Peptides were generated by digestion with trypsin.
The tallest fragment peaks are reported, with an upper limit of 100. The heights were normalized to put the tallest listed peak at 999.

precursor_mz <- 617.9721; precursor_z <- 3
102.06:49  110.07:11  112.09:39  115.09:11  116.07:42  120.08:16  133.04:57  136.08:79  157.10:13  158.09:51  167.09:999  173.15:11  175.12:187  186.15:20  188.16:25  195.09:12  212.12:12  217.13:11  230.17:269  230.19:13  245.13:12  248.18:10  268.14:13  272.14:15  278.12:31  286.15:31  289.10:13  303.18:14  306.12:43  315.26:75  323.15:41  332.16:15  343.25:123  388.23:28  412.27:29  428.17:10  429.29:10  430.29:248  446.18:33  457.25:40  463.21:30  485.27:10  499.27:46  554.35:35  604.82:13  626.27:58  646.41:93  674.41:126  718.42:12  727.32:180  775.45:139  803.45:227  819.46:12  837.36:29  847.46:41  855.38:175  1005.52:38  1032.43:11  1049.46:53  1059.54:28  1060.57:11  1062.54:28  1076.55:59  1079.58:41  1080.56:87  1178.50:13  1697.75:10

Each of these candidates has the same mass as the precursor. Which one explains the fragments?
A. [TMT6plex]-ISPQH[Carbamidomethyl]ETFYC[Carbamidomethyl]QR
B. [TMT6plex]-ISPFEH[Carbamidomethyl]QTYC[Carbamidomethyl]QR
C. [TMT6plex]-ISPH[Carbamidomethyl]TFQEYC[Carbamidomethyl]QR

Choice B ([TMT6plex]-ISPFEH[Carbamidomethyl]QTYC[Carbamidomethyl]QR).

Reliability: 90%
Fragment ions:
102.06  immonium E
110.07  immonium H
112.09  immonium R-NH3
120.08  immonium F
133.04  immonium C(cam)
136.08  immonium Y
158.09  y1-NH3
175.12  y1
217.13  internal PF-CO
230.17  cleaved tag
245.13  internal PF
286.15  y2-NH3
289.10  internal C[Carbamidomethyl]Q
303.18  y2
315.26  a1
323.15  internal H[Carbamidomethyl]Q
332.16  internal SPF
343.25  b1
412.27  b2-H2O
430.29  b2
446.18  y3-NH3
463.21  y3
499.27  b6++
604.82  b8-H2O++
626.27  y4
646.41  a4
674.41  b4
727.32  y5
775.45  a5
803.45  b5
837.36  y6-H2O
855.38  y6
1032.43  y7-NH3
1049.46  y7
1178.50  y8